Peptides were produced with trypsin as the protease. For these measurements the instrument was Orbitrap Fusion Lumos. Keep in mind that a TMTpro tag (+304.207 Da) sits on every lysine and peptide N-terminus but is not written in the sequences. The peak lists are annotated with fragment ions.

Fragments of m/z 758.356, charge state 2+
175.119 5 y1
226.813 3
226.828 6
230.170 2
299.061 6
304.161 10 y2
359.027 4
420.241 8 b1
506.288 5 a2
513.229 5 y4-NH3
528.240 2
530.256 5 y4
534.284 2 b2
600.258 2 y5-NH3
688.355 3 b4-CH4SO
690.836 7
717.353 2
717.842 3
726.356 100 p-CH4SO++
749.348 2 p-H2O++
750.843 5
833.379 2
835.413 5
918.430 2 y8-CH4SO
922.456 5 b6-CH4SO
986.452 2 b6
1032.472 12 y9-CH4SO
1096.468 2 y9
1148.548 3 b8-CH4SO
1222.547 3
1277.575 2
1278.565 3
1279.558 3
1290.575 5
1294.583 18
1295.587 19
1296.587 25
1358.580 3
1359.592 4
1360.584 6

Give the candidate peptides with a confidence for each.
1) DNM[Oxidation]AFSPEER, 99%

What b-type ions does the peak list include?
b1, b2 and b6.

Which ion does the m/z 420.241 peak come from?
You are looking at b1 at m/z 420.241, which corresponds to the first residue (D), charge 1+.

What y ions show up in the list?
y1, y2, y4 and y9.